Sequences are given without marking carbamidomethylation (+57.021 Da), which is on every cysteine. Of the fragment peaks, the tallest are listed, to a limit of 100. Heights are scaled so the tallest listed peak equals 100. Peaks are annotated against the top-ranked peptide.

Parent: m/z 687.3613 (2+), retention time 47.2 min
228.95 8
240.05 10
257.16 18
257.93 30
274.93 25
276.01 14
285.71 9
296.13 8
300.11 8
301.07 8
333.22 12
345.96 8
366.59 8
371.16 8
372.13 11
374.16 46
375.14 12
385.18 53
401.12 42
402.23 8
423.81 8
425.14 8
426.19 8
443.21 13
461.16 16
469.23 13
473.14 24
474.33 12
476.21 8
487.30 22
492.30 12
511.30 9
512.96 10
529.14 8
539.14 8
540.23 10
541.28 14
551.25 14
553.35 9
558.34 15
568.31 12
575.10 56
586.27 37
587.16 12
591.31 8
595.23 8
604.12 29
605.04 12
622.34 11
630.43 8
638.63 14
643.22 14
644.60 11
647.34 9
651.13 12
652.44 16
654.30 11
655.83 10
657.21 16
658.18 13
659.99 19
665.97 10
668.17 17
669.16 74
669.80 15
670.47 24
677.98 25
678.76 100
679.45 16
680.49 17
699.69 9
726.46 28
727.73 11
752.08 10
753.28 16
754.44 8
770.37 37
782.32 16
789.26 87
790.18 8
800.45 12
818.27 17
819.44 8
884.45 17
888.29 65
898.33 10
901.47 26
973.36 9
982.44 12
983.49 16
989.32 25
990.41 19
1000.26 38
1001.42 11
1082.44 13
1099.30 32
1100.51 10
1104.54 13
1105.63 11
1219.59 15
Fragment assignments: y2 = 274.93, y3 = 374.16, y4 = 473.14, y5 = 604.12, y7 = 818.27, y9 = 989.32, y10 = 1104.54, y11 = 1219.59, b3 = 385.18, b6 = 657.21, b7 = 770.37, b9 = 1000.26, b10 = 1099.30, y5-18 = 586.27, b4-18 = 423.81, b4-17 = 425.14, b5-17 = 539.14, b10-17 = 1082.44, y3 isotope = 375.14, y5-18 isotope = 587.16, y5 isotope = 605.04, y7 isotope = 819.44, y9 isotope = 990.41, b9 isotope = 1001.42, y10 isotope = 1105.63
Rank 1: (+26)-KDDGNTIMVVQK, 0.75
Neutral mass: 1372.708 Da

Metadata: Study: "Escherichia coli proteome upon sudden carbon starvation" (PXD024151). Derived from Escherichia coli. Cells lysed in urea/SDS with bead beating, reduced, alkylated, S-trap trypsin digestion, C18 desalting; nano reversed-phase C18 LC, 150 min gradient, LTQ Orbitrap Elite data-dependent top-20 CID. Recorded for this sample: material: cells. Digestion protease: trypsin. Acquisition details: instrument LTQ Orbitrap Elite, fragmentation CID. Fragment m/z values are accurate only to about 0.5.